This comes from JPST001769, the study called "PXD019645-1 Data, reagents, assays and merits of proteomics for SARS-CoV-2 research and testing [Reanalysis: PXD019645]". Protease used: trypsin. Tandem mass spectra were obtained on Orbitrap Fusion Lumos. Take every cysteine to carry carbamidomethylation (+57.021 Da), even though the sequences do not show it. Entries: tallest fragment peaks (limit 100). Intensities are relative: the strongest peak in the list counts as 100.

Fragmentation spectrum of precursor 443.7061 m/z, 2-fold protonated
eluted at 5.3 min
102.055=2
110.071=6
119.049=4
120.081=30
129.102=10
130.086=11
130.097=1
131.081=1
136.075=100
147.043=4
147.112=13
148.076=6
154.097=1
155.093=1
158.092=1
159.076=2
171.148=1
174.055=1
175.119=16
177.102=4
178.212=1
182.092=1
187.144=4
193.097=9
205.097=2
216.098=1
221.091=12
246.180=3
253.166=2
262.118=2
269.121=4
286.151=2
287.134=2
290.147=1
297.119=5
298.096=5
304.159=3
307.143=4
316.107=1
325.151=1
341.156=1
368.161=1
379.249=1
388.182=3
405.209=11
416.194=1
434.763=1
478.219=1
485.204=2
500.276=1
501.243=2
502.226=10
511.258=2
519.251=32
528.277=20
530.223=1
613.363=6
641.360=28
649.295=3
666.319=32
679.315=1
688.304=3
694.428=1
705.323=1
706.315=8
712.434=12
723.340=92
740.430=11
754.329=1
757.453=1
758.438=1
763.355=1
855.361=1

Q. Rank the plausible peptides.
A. YGFNTER 99%

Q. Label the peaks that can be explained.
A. 102.055 [immonium E], 120.081 [immonium F], 136.075 [immonium Y], 158.092 [y1-NH3], 175.119 [y1], 177.102 [int GF-CO], 193.097 [a2], 205.097 [int GF], 216.098 [int NT], 221.091 [b2], 262.118 [int FN], 286.151 [y2-H2O], 287.134 [y2-NH3], 304.159 [y2], 325.151 [y5-NH3^2+], 368.161 [b3], 388.182 [y3-NH3], 405.209 [y3], 501.243 [y4-H2O], 502.226 [y4-NH3], 519.251 [y4], 649.295 [y5-NH3], 666.319 [y5], 705.323 [y6-H2O], 706.315 [y6-NH3], 723.340 [y6]